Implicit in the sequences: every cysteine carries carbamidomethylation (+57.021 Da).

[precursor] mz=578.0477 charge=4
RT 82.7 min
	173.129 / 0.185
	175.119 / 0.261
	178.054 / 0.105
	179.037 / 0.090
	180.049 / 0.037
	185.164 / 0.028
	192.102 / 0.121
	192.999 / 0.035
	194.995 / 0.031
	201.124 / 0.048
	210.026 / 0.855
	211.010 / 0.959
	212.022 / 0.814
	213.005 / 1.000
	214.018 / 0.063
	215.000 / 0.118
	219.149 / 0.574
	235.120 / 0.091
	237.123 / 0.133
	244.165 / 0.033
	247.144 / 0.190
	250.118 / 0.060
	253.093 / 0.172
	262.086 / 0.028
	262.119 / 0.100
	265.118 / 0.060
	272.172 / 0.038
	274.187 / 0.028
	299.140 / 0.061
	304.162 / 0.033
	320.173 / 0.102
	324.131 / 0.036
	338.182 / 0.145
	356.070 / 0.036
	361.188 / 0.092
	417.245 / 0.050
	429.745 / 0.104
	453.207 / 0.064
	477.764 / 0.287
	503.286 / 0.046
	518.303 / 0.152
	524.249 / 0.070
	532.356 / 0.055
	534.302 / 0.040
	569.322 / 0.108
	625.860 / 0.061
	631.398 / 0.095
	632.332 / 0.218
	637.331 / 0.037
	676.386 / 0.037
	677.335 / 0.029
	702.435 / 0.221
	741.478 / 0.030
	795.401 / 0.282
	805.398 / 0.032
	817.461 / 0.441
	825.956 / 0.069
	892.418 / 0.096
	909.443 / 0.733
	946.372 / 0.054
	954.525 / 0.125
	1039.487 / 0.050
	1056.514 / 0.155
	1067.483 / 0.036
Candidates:
#1 YTCPHSAEILAAYRPAVHPR - 90%
Error: +3.5 ppm
Explained intensity: 8%
Bonds covered: 8 of 19
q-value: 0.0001
Source protein: Chloride intracellular channel protein 3 (CLIC3, O95833)
Location: 217-236
Observed mass: 2308.162 Da
Residues the ladder does not order: Y1-T2, C3-H5, S6-E8, A11-R14, P15-H18
Fragment assignments:
175.119 y1 +R
272.172 y2 +P
676.386 y6
569.322 y10(2+)
625.860 y11(2+) +L
825.956 y15(2+)
265.118 b2 +YT
946.372 b8
237.123 a2

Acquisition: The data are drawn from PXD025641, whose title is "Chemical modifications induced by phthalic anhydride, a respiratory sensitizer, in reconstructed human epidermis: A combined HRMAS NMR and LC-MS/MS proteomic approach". Organism of origin: Homo sapiens. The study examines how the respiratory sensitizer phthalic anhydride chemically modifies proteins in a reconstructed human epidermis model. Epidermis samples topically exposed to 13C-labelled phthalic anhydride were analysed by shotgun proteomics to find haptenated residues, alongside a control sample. Sample details: material: reconstructed human epidermis; treatment: phthalic anhydride (13C). The protein sample was treated with trypsin for digestion. Instrument used: Q Exactive HF.